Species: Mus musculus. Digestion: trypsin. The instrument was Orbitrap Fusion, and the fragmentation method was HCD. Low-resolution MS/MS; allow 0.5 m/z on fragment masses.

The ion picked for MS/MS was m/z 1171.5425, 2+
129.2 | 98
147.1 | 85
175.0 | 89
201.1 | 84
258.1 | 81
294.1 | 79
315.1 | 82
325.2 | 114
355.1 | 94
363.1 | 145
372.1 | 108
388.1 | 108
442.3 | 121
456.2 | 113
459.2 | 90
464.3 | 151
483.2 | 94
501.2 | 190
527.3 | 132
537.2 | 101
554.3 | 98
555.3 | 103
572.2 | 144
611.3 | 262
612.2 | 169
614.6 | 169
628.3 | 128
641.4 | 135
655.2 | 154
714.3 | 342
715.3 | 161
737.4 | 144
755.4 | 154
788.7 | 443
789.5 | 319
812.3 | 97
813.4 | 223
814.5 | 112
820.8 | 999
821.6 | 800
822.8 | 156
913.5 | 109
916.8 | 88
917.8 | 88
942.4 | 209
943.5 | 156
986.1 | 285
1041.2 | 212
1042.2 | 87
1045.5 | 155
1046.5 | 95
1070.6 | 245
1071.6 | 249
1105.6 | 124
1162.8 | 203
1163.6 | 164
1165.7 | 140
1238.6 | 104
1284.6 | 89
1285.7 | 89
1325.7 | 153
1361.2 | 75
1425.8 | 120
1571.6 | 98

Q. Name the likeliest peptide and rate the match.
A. LSGNEATVGNDTLQEVCFTSEK (0.98)

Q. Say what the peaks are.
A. 129.2 (y1-H2O), 147.1 (y1), 201.1 (b2), 258.1 (b3), 355.1 (b4-NH3), 363.1 (y3), 372.1 (b4), 464.3 (y4), 483.2 (b5-H2O), 501.2 (b5), 554.3 (b6-H2O), 555.3 (b6-NH3), 572.2 (b6), 611.3 (y5), 714.3 (y6), 715.3 (y6 M+1), 755.4 (b8-NH3), 812.3 (b9-NH3), 813.4 (y7), 814.5 (y7 M+1), 942.4 (y8), 943.5 (b10), 986.1 (y18++), 1070.6 (y9), 1071.6 (y20++), 1162.8 (precursor-H2O++), 1284.6 (y11), 1285.7 (y11 M+1)

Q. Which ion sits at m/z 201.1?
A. The m/z 201.1 peak is b2, meaning the first 2 residues (LS), charge 1+.

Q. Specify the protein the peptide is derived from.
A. Telomere-associated protein RIF1 (Rif1, Q6PR54), residues 2049 to 2070.

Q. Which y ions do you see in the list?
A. y1, y3, y4, y5, y6, y7, y8, y9, y11, y18 and y20.